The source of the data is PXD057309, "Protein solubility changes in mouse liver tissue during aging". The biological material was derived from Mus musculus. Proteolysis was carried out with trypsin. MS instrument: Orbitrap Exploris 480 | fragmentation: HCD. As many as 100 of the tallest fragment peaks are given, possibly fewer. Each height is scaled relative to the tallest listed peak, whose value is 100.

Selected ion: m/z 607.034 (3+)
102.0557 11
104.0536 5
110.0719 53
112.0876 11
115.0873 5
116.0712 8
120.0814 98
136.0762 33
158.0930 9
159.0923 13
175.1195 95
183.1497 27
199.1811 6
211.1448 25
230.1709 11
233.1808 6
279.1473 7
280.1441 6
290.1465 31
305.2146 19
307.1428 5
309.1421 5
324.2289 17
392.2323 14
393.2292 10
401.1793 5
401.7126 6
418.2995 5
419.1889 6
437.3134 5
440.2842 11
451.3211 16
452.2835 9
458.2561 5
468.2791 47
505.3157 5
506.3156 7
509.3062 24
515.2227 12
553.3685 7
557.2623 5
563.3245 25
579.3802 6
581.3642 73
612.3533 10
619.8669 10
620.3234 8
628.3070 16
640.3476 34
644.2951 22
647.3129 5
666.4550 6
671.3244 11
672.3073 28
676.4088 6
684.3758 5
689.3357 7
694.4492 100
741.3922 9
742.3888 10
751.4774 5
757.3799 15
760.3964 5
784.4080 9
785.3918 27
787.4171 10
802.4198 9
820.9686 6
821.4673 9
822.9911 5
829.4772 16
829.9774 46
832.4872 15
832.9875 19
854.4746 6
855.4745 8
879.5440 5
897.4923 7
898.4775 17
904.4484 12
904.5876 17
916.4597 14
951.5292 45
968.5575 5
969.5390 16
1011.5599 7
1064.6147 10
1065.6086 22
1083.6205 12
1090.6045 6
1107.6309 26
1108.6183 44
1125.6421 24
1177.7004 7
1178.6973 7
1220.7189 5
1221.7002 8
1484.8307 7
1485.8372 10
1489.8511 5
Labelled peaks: [(102.0557, "imm(E)"), (112.0876, "imm(R-NH3)"), (136.0762, "imm(Y)"), (158.0930, "y1-NH3"), (175.1195, "y1"), (183.1497, "internal LP-CO"), (211.1448, "internal LP"), (279.1473, "y4-H2O^2+"), (290.1465, "y2"), (305.2146, "tag ion"), (324.2289, "internal LLP"), (401.1793, "y3-H2O"), (401.7126, "y7^2+"), (419.1889, "y3"), (437.3134, "internal LLPL"), (440.2842, "a1"), (458.2561, "y8^2+"), (468.2791, "b1"), (553.3685, "a2"), (563.3245, "y10^2+"), (581.3642, "b2"), (619.8669, "y11^2+"), (666.4550, "a3"), (671.3244, "y6-H2O"), (672.3073, "y6-NH3"), (676.4088, "y12^2+"), (689.3357, "y6"), (694.4492, "b3"), (784.4080, "y7-H2O"), (785.3918, "y7-NH3"), (802.4198, "y7"), (822.9911, "b12^2+"), (897.4923, "y8-H2O"), (898.4775, "y8-NH3"), (904.5876, "b5"), (1011.5599, "y9-NH3"), (1107.6309, "y10-H2O"), (1108.6183, "y10-NH3"), (1125.6421, "y10"), (1220.7189, "y11-H2O"), (1221.7002, "y11-NH3")]
Candidate peptides:
- (tmtpro)-YLLPLILGGREDR [confident]
Monoisotopic mass: 1818.0688 Da
Explained intensity: 52%
Protein's organism: Mus musculus
Precursor neutral mass: 1818.080 Da
Residues the ladder does not order: P4-L5, G8-R10